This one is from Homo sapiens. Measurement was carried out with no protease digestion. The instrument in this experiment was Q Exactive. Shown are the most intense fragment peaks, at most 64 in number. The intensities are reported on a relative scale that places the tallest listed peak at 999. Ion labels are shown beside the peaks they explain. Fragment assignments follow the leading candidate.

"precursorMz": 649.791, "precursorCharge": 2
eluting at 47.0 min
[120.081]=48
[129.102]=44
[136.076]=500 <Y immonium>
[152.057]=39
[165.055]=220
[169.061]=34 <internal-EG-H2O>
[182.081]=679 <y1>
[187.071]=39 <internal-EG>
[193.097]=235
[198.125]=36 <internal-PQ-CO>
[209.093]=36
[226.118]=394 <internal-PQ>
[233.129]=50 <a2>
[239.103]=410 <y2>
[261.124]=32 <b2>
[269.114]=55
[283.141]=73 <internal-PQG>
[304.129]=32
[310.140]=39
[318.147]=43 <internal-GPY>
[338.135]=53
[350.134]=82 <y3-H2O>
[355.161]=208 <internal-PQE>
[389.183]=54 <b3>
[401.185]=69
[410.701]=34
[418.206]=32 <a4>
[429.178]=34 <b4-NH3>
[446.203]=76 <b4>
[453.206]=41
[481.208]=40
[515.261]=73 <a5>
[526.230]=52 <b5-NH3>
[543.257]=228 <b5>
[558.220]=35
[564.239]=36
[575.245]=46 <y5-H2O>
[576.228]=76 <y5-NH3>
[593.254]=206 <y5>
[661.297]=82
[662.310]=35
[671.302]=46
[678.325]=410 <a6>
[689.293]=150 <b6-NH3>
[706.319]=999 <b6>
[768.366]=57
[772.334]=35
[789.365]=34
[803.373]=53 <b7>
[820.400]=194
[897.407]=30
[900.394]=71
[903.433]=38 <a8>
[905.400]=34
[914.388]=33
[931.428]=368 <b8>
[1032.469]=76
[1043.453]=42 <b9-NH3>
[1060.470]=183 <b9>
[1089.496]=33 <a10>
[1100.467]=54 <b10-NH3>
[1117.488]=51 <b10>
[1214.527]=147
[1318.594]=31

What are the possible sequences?
YPQGPYPQEGY
Estimated confidence: 95%
Not ruled out: none